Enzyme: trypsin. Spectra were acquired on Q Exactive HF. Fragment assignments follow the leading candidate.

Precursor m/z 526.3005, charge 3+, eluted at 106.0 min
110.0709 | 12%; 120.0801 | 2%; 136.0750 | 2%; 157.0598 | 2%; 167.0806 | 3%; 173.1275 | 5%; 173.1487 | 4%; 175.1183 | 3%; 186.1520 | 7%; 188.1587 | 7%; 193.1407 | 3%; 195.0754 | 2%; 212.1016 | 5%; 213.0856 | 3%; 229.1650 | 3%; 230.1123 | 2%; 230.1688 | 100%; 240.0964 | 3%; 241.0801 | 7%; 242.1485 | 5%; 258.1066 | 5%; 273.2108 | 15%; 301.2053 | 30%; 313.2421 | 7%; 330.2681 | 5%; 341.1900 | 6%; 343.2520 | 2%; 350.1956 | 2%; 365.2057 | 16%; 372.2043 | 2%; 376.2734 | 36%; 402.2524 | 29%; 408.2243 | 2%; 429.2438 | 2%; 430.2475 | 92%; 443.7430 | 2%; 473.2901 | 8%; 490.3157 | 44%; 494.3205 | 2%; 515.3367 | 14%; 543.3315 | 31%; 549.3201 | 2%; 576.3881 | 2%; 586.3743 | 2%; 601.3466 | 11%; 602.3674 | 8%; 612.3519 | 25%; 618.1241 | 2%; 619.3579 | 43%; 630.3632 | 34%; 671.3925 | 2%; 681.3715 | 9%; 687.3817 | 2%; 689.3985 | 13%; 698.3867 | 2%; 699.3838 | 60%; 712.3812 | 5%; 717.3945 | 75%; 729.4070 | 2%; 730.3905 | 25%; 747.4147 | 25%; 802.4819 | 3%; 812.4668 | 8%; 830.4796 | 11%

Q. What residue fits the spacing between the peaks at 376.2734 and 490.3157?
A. The spacing of 114.0423 matches asparagine (N), whose residue mass is 114.0429.

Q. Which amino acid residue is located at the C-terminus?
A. K (lysine).

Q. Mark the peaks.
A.
- int. QE-CO, 230.1123
- tag ion, 230.1688
- int. QE-H2O, 240.0964
- int. IQ, 242.1485
- int. QE, 258.1066
- a1, 273.2108
- b1, 301.2053
- y4-H2O^2+, 365.2057
- y1, 376.2734
- a2, 402.2524
- b2, 430.2475
- y2-NH3, 473.2901
- y2, 490.3157
- a3, 515.3367
- b3, 543.3315
- y3-H2O, 601.3466
- a4, 602.3674
- b4-H2O, 612.3519
- y3, 619.3579
- b4, 630.3632
- a5, 689.3985
- b5-H2O, 699.3838
- b5, 717.3945
- y4-H2O, 729.4070
- y4-NH3, 730.3905
- y4, 747.4147
- a6, 802.4819
- b6-H2O, 812.4668
- b6, 830.4796

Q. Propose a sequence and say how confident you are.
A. (tmt)-AEISSIQENK(tmt) [0.99]

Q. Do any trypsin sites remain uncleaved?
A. No missed sites.

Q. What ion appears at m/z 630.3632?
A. The ion b4 accounts for m/z 630.3632: the first 4 residues (AEIS), charge 1+.